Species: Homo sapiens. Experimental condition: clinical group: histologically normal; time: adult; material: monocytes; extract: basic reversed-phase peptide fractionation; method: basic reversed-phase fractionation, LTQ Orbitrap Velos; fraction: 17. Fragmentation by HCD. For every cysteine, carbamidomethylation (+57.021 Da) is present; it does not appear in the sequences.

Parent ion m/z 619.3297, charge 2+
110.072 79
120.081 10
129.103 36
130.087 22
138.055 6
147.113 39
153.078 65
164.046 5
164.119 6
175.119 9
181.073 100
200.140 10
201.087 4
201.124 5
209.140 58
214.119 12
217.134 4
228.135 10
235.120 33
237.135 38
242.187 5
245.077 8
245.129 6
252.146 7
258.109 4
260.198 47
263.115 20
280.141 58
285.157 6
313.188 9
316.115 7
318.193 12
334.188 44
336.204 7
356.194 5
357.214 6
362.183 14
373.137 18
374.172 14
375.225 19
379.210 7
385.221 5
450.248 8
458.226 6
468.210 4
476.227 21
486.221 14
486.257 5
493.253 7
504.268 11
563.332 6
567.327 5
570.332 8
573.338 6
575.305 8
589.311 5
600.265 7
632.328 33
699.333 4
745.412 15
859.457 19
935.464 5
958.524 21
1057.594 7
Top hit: (+43.01)-HVVNIGAEDLK
Assignment confidence: high, 99%
Not ruled out: -
Modified residues: carbamylation on the N-terminus | Monoisotopic mass: 1236.6463 Da | Mass error: -1.1 ppm | Explained intensity: 67% | Taxon: Homo sapiens | Stretches of unproven order: none
Annotation: 110.072 = immonium H, 129.103 = y1-H2O, 130.087 = y1-NH3, 147.113 = y1, 153.078 = a1, 181.073 = b1, 200.140 = internal NI-CO, 201.087 = internal AE, 214.119 = internal VN, 228.135 = internal NI, 242.187 = y2-H2O, 245.077 = internal ED, 252.146 = a2, 258.109 = internal GAE, 260.198 = y2, 280.141 = b2, 285.157 = internal NIG, 313.188 = internal VVN, 316.115 = internal AED, 356.194 = internal NIGA, 357.214 = y3-H2O, 373.137 = internal GAED, 375.225 = y3, 379.210 = b3, 476.227 = b4-NH3, 486.257 = y4-H2O, 493.253 = b4, 504.268 = y4, 575.305 = y5, 589.311 = b5-NH3, 632.328 = y6, 745.412 = y7, 859.457 = y8, 958.524 = y9, 1057.594 = y10